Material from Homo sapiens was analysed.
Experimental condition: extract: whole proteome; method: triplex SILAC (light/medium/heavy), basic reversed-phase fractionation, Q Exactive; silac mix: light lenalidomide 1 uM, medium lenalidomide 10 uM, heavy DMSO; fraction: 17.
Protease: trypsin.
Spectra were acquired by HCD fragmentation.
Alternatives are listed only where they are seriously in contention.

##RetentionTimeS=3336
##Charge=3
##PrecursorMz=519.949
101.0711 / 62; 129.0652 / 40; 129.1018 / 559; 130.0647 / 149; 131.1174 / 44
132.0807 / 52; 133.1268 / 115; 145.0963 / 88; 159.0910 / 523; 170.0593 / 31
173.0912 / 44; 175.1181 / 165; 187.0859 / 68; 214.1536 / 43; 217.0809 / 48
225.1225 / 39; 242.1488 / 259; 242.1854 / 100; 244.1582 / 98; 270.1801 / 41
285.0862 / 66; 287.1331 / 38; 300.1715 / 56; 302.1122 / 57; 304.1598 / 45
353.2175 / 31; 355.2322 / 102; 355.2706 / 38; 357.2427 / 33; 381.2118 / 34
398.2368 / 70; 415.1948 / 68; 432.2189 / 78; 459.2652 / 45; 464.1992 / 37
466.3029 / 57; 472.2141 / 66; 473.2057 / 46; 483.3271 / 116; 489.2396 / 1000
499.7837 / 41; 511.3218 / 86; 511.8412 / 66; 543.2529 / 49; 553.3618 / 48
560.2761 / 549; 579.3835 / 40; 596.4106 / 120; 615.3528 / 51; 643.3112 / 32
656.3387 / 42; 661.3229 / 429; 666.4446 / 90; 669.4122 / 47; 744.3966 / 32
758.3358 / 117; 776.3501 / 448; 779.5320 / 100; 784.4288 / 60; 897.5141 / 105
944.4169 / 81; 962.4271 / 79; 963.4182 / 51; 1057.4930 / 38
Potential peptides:
1) IKLQIWDTAGQER [toss-up]
2) IKLQLWDTAGQER [long shot]
3) IKIQLWDTAGQER [long shot]
What each peak is (first sequence): 101.0711 -> imm(Q) | 129.0652 -> internal AG | 145.0963 -> internal TA-CO | 159.0910 -> imm(W) | 173.0912 -> internal TA | 175.1181 -> y1 | 214.1536 -> internal LQ-CO | 217.0809 -> internal DT | 242.1488 -> internal LQ | 242.1854 -> b2 | 287.1331 -> y2-NH3 | 300.1715 -> internal IW | 302.1122 -> internal WD | 304.1598 -> y2 | 355.2322 -> internal LQI | 355.2706 -> b3 | 415.1948 -> y3-NH3 | 432.2189 -> y3 | 466.3029 -> b4-NH3 | 472.2141 -> y4-NH3 | 473.2057 -> y8-NH3++ | 483.3271 -> b4 | 489.2396 -> y4 | 499.7837 -> b8++ | 543.2529 -> y5-NH3 | 560.2761 -> y5 | 579.3835 -> b5-NH3 | 596.4106 -> b5 | 643.3112 -> y6-H2O | 661.3229 -> y6 | 758.3358 -> y7-H2O | 776.3501 -> y7 | 897.5141 -> b7 | 944.4169 -> y8-H2O | 962.4271 -> y8 | 1057.4930 -> y9-H2O